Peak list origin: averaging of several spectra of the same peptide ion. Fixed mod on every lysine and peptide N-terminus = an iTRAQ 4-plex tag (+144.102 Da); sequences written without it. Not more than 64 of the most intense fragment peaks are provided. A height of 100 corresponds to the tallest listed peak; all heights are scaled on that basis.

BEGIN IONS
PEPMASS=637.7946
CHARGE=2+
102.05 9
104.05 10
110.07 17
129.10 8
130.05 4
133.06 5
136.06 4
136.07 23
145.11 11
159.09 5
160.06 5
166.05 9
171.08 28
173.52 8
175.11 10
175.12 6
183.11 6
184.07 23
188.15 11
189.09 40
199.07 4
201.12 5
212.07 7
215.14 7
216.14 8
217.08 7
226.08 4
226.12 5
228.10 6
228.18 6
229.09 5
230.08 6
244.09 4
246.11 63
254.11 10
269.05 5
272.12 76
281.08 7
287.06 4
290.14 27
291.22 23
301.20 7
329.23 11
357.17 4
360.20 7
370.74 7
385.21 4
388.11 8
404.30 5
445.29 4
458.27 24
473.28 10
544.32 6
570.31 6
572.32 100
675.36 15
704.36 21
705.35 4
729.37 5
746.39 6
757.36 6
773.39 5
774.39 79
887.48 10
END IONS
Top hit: ALENMAITS[Phospho]T [0.70]; ALENMAITST[Phospho] [0.20]; ALENMAIT[Phospho]ST [0.10]
The fragments leave the site open.
Explained peaks, taking the likeliest candidate:
  287.06 y2
  388.11 y3
  216.14 b1
  329.23 b2
  458.27 b3
  572.32 b4
  774.39 b6
  887.48 b7
  102.05 y1-H2O
  189.09 y2-H3PO4
  269.05 y2-H2O
  290.14 y3-H3PO4
  757.36 b6-NH3
  188.15 a1
  544.32 a4
  746.39 a6
  357.17 internal LEN
  104.05 imm M
  145.11 tag ion

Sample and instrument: Source organism: Plasmodium falciparum. MS2 fragmentation method: HCD.